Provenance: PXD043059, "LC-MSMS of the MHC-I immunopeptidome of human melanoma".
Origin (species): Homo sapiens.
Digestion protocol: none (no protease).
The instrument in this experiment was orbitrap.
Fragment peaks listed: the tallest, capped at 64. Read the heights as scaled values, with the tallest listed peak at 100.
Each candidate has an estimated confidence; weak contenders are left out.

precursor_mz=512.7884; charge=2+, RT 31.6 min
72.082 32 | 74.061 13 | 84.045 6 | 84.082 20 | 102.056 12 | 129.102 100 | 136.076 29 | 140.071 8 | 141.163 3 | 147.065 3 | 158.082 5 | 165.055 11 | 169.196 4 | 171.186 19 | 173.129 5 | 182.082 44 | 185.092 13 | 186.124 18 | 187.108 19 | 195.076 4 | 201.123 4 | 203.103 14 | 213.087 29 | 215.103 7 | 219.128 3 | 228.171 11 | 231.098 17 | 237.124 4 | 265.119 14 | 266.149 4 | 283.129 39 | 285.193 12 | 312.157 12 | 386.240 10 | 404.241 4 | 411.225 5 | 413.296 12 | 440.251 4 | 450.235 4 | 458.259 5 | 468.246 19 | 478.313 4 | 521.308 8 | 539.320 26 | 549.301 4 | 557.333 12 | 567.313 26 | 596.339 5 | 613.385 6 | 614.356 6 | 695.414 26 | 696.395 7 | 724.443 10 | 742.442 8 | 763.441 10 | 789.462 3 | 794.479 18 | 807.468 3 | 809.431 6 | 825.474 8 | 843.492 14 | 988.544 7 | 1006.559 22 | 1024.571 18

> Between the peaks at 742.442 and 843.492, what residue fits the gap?
The peaks are 101.050 apart, matching threonine (T) with residue mass 101.048.

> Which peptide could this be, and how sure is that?
ETVKVGKTY (prob. 99%)

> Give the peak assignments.
182.082 = y1, 283.129 = y2, 72.082 = imm V, 213.087 = b2-H2O, 136.076 = imm Y, 567.313 = y5, 539.320 = b5-H2O, 695.414 = y6, 84.082 = imm K-NH3, 468.246 = y4, 186.124 = internal GK, 794.479 = y7, 1024.571 = precursor, 231.098 = b2, 843.492 = b8, 203.103 = a2, 265.119 = y2-H2O, 74.061 = imm T, 285.193 = internal KVG, 102.056 = a1, 312.157 = b3-H2O, 557.333 = b5, 228.171 = internal VK, 386.240 = internal VGKT, 724.443 = b7-H2O, 742.442 = b7, 825.474 = b8-H2O, 84.045 = imm E-H2O, 614.356 = b6, 173.129 = internal TV-CO, 411.225 = y3, 458.259 = b4, 596.339 = b6-H2O, 440.251 = b4-H2O, 201.123 = internal TV, 450.235 = y4-H2O, 549.301 = y5-H2O

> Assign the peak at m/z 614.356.
The peak at m/z 614.356 is the ion b6, which here means the first 6 residues (ETVKVG), charge 1+.

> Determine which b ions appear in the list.
b2, b4, b5, b6, b7 and b8.

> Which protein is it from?
Ribosomal RNA small subunit methyltransferase NEP1 (EMG1, Q92979), residues 53 to 61.

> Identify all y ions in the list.
y1, y2, y3, y4, y5, y6 and y7.